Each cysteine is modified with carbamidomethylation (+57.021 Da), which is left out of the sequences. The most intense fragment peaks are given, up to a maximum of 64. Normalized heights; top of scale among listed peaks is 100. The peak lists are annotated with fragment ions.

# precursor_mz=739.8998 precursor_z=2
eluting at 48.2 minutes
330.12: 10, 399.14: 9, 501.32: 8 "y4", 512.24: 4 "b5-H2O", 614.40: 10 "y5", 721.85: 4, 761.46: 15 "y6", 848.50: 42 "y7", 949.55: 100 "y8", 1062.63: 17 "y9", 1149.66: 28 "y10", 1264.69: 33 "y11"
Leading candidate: DVDSLTSFLNLVR
Posterior probability: 99%
Not ruled out: n/a
PTMs: none
Monoisotopic mass: 1477.7777 Da
Intensity explained: 91%
Bonds covered: 8 of 12
Order taken from the database: D1-V2, N10-R13

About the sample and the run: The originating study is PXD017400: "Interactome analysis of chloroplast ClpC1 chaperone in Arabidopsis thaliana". Source organism: Arabidopsis thaliana. Recorded for this sample: material: rosette leaf, StrepTactin affinity eluate. Digest: trypsin. Acquisition instrument: Q Exactive.